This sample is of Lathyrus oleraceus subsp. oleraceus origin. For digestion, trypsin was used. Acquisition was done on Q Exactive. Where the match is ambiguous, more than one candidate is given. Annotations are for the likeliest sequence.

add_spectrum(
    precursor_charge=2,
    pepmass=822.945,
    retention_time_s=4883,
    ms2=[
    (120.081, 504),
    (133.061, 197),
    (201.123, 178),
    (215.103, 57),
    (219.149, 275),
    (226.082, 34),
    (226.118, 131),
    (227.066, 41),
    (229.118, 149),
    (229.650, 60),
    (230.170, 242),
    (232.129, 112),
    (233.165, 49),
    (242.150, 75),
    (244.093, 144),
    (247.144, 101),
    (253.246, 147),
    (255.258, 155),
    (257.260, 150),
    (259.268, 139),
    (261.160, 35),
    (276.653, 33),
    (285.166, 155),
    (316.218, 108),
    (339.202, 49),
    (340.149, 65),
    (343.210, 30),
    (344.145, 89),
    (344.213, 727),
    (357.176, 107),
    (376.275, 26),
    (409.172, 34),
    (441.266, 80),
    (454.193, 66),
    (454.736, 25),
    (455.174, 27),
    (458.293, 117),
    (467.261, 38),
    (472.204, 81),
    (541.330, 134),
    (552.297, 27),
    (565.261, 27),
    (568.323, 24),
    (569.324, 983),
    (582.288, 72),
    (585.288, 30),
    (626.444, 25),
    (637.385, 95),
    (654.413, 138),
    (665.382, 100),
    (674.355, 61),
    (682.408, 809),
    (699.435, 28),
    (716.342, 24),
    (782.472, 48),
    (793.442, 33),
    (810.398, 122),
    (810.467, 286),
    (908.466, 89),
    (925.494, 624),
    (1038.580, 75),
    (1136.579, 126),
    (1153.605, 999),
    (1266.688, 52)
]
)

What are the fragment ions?
  133.061 y1 +N
  232.129 y2 +V
  344.213 b1 +(tmt)-N
  441.266 b2 +P
  569.324 b3 +Q
  682.408 b4 +L
  810.467 b5 +Q
  925.494 b6 +D
  1038.580 b7 +L
  1153.605 b8 +D
  1266.688 b9 +I
  215.103 y2-17
  552.297 b3-17
  665.382 b4-17
  793.442 b5-17
  908.466 b6-17
  1136.579 b8-17
  316.218 a1
  541.330 a3
  654.413 a4
  782.472 a5
  201.123 DL-28 internal
  219.149 FV-28 internal
  226.118 PQ internal
  229.118 DL internal
  233.165 IF-28 internal
  242.150 QL internal
  244.093 QD internal
  247.144 FV internal
  261.160 IF internal
  339.202 PQL internal
  344.145 DLD internal
  357.176 LQD internal
  467.261 PQLQ internal
  472.204 QDLD internal
  582.288 PQLQD internal
  120.081 imm(F)
  230.170 cleaved tag

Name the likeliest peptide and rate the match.
1. (tmt)-NPQLQDLDIFVN (99%)

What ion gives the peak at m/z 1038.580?
The ion observed at m/z 1038.580 is b7. It represents the first 7 residues (NPQLQDL), charge 1+.

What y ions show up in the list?
y1 and y2.

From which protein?
Provicilin (P02855, Pisum sativum), residues 90 to 101; number of other genes with the same peptide: 9.

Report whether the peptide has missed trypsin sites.
Zero missed sites.